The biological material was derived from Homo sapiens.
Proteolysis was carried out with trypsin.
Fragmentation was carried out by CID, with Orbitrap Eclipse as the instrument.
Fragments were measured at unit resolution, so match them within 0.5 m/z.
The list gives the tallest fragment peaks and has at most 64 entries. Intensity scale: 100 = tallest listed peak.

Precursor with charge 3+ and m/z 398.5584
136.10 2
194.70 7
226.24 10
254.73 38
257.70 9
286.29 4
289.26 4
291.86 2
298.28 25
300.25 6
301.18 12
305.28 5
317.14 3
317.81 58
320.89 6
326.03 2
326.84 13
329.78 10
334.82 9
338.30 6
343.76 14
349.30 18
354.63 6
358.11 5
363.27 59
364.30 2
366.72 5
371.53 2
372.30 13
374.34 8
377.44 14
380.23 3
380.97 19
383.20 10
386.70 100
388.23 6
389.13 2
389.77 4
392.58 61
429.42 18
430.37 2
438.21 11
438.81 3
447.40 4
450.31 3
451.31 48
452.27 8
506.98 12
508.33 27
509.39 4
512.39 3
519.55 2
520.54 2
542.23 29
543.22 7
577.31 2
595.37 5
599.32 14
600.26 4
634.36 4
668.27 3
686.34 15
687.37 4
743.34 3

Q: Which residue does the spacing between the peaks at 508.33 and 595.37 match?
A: Gap 87.04: serine (S), residue mass 87.03.

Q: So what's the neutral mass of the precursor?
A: 1192.653 Da; that is (m/z − 1.00728) times 3.

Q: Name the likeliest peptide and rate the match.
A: YHQIGSGK(+304.21)
Chance of being right: 99%

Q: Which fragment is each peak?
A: {"392.58": "p-H2O^3", "363.27": "b7-H2O^2", "317.81": "y4-H2O^2", "451.31": "y1", "254.73": "y2^2", "542.23": "b4", "508.33": "y2", "298.28": "y3^2", "686.34": "b6", "343.76": "b6^2", "599.32": "b5", "372.30": "b7^2", "326.84": "y4^2", "301.18": "b2", "506.98": "y7-H2O^2", "226.24": "y1^2", "383.20": "y5^2", "334.82": "b6-H2O^2", "374.34": "y5-H2O^2", "452.27": "y1 isotope", "543.22": "b4 isotope", "300.25": "b5^2", "595.37": "y3", "509.39": "y2 isotope", "600.26": "b5 isotope", "447.40": "y6^2", "634.36": "y4-H2O", "687.37": "b6 isotope", "743.34": "b7"}